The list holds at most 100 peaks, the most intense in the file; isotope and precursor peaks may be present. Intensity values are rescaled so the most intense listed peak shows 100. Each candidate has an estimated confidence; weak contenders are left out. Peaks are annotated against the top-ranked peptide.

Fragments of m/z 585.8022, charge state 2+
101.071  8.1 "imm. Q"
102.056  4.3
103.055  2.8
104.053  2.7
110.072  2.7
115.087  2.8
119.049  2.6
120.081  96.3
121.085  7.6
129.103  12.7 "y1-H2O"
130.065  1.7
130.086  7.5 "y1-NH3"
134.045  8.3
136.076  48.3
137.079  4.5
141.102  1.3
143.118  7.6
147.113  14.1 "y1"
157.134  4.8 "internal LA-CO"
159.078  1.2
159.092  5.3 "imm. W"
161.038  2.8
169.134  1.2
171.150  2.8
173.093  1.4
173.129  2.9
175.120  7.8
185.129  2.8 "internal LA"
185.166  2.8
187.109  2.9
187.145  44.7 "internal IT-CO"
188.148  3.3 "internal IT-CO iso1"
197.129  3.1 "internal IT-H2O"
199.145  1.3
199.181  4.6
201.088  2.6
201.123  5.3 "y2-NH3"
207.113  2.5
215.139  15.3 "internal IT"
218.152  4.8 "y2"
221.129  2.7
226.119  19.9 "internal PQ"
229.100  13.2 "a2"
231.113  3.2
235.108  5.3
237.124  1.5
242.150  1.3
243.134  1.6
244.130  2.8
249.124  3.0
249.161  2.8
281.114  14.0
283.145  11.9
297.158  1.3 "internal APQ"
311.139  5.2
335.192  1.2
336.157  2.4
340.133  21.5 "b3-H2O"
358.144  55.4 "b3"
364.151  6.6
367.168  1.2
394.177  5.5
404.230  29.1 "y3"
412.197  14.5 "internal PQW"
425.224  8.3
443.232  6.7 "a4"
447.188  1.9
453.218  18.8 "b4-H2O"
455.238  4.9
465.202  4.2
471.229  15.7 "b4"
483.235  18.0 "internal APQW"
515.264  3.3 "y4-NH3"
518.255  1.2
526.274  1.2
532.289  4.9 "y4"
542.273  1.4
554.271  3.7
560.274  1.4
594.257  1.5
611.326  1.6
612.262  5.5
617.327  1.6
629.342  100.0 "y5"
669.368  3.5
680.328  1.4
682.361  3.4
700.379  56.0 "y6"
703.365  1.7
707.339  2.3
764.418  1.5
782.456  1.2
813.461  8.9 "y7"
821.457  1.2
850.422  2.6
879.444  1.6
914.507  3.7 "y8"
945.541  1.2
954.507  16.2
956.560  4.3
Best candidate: C[Pyro-carbamidomethyl]ITLAPQWAK (weak)
Neutral mass: 1169.590 Da

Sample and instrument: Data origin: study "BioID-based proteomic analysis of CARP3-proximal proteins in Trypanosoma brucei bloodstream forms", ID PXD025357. Organism of origin: Trypanosoma brucei. Sample conditions: material: cells; time: bloodstream form. The digesting enzyme was trypsin. MS/MS acquired on Q Exactive. Processing: isotope clusters collapsed and converted to charge 1; other peaks left as measured.